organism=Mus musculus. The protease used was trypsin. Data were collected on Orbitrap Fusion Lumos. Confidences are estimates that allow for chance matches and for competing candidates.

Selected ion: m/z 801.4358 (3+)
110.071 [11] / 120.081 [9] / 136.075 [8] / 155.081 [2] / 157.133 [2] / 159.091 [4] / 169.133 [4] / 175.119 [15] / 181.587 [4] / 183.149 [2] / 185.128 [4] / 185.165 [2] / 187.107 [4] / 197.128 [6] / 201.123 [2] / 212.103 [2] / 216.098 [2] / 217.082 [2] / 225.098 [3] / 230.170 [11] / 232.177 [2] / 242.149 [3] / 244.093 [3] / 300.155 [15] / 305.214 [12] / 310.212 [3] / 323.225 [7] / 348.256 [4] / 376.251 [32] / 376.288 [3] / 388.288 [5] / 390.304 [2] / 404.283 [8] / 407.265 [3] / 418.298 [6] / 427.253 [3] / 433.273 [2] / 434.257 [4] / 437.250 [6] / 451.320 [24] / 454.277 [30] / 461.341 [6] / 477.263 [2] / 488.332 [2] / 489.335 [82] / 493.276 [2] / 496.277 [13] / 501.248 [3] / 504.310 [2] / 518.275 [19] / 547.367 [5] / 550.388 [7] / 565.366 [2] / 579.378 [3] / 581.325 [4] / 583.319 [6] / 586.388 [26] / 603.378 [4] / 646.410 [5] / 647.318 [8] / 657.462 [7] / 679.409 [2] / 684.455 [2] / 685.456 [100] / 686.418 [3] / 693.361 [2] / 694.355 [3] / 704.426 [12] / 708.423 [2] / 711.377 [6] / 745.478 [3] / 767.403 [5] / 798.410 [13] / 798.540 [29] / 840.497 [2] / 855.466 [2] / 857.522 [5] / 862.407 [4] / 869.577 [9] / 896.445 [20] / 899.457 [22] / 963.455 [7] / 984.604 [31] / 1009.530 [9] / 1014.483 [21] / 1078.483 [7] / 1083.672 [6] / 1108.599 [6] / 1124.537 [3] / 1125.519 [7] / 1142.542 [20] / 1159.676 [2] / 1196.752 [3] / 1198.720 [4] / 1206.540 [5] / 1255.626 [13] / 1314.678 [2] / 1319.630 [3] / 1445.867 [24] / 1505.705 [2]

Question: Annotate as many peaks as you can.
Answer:
y1 +R	175.119
y4 +PM[Oxidation]V	518.275
y5 +E	647.318
y7 +SQ	862.407
y8 +T	963.455
y9 +D	1078.483
y10 +Q	1206.540
y11 +L	1319.630
b1 +[TMTpro]-A	376.251
b2 +I	489.335
b3 +P	586.388
b4 +V	685.456
b5 +L	798.540
b6 +A	869.577
b7 +D	984.604
b8 +V	1083.672
b9 +L	1196.752
y4-CH4SO	454.277
y4-NH3	501.248
y5-CH4SO	583.319
y6-CH4SO	711.377
y7-CH4SO	798.410
y8-CH4SO	899.457
y9-CH4SO	1014.483
y10-CH4SO	1142.542
y11-CH4SO	1255.626
a1	348.256
a2	461.341
a4	657.462
int LA-CO	157.133
int PV-CO	169.133
int LA	185.128
int PV	197.128
int SQ	216.098
int DT	217.082
int LQ	242.149
int QD	244.093
int LAD	300.155
int IPV	310.212
int PVLAD	496.277
intact tag	305.214

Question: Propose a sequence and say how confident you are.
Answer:
1) [TMTpro]-AIPVLADVLQDTSQEPM[Oxidation]VR (prob. 0.99)

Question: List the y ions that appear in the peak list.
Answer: y1, y4, y5, y7, y8, y9, y10 and y11.

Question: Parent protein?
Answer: Deoxyhypusine hydroxylase (Dohh, Q99LN9), residues 70 to 88.

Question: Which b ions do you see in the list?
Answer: b1, b2, b3, b4, b5, b6, b7, b8 and b9.